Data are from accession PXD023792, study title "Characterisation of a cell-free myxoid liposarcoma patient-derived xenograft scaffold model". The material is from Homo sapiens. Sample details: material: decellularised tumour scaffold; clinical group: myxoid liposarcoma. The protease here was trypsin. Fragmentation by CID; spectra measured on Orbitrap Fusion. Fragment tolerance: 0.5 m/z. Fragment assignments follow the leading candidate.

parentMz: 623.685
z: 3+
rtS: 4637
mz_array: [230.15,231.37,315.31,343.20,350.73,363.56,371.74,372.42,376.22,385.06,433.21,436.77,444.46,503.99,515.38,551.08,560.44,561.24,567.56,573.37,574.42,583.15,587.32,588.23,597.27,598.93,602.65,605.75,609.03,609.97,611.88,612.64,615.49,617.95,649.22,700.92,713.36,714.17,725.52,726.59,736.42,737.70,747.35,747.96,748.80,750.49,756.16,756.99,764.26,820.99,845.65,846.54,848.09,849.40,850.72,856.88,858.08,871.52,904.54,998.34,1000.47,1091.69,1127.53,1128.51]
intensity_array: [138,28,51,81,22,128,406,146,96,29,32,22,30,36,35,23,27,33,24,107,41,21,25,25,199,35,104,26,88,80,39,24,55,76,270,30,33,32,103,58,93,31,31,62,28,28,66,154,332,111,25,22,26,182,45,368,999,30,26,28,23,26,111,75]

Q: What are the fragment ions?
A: 315.31 = a1 | 343.20 = b1 | 371.74 = y4^2 | 376.22 = y1 | 515.38 = y2-NH3 | 573.37 = b3 | 574.42 = b3 13C | 649.22 = y8^2 | 713.36 = y9^2 | 725.52 = y4-NH3 | 726.59 = y4-NH3 13C | 736.42 = b4 | 747.35 = b10^2 | 764.26 = y10^2 | 849.40 = b5 | 871.52 = y5 | 1127.53 = b7 | 1128.51 = b7 13C

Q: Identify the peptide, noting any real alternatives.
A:
1) [+229.1629]-ITEYLC[+45.9877]EPLRK[+229.1629] (confident, 99%)

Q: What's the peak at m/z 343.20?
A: Assignment for m/z 343.20: b1, i.e. the first residue (I), charge 1+.

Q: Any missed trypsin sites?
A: 1, C-terminal to R10.

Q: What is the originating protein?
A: AP-1 complex subunit beta-1 (AP1B1, Q10567), residues 118 to 128 (not unique: other genes encoding it, 1).

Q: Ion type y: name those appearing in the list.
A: y1, y4, y5, y8, y9 and y10.